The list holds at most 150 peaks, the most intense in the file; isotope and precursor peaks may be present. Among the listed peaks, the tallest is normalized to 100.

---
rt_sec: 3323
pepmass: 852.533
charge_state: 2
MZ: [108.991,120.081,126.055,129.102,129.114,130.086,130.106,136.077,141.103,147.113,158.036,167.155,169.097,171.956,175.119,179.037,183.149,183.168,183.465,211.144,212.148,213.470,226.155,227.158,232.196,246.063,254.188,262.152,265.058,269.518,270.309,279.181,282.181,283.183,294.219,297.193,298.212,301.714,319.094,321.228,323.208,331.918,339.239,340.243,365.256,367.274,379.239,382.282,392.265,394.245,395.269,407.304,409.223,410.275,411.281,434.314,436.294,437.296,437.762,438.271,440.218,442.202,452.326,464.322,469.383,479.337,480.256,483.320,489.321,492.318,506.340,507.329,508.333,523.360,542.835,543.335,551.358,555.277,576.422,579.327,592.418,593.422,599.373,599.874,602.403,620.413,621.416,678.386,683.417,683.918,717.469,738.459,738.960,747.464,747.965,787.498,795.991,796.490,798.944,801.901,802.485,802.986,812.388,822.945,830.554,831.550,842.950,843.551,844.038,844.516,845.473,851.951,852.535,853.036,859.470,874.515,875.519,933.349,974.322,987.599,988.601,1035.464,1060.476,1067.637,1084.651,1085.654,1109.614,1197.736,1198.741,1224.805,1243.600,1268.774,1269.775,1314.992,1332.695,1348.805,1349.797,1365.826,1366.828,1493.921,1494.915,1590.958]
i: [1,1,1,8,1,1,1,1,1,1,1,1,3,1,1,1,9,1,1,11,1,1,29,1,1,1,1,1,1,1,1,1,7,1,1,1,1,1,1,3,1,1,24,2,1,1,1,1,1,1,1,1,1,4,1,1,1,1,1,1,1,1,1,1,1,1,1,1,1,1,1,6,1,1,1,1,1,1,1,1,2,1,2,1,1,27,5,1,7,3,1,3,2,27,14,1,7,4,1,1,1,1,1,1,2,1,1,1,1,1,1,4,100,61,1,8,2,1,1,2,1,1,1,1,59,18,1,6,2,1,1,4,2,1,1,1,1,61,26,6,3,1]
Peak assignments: 120.081 is F immonium; 129.114 is R immonium; 141.103 is internal PA-CO; 169.097 is internal PA; 175.119 is y1; 183.149 is a2; 211.144 is b2; 212.148 is b2+i; 226.155 is internal PK; 227.158 is internal PK+i; 262.152 is y2; 282.181 is internal PAL; 283.183 is internal PAL+i; 297.193 is internal KPA; 298.212 is internal VVV; 321.228 is b3-H2O; 323.208 is internal PKP; 339.239 is b3; 340.243 is b3+i; 394.245 is internal PKPA; 409.223 is y3; 410.275 is internal KPAL; 411.281 is internal KPAL+i; 436.294 is b4; 437.296 is b4+i; 437.762 is y8²⁺; 479.337 is a5; 480.256 is y4; 489.321 is b5-H2O; 492.318 is internal PALPL; 507.329 is b5; 508.333 is b5+i; 542.835 is y10²⁺; 543.335 is y10²⁺+i; 579.327 is y5; 592.418 is a6; 593.422 is a6+i; 599.373 is y11²⁺; 599.874 is y11²⁺+i; 602.403 is b6-H2O; 620.413 is b6; 621.416 is b6+i; 683.417 is y13²⁺; 683.918 is y13²⁺+i; 717.469 is b7; 738.459 is y14-H2O²⁺; 738.960 is y14-H2O²⁺+i; 747.464 is y14²⁺; 747.965 is y14²⁺+i; 795.991 is y15²⁺; 796.490 is y15²⁺+i; 830.554 is b8; 831.550 is b8+i; 852.535 is parent²⁺; 853.036 is parent²⁺+i; 874.515 is y8; 875.519 is y8+i; 987.599 is y9; 988.601 is y9+i; 1084.651 is y10; 1085.654 is y10+i; 1197.736 is y11; 1198.741 is y11+i; 1224.805 is b12; 1268.774 is y12; 1269.775 is y12+i; 1348.805 is y13-NH3; 1349.797 is y13-NH3+i; 1365.826 is y13; 1366.828 is y13+i; 1493.921 is y14; 1494.915 is y14+i
Sequences that fit:
1. LPKPALPLPVVVAFSR, 99%
Molecular formula: C83H138N20O18
Cleavages seen: 13 of 15

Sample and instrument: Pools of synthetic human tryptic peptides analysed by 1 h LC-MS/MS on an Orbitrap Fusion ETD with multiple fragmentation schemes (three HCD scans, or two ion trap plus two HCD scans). Precursors were fragmented using HCD. Origin: chemical peptide synthesis.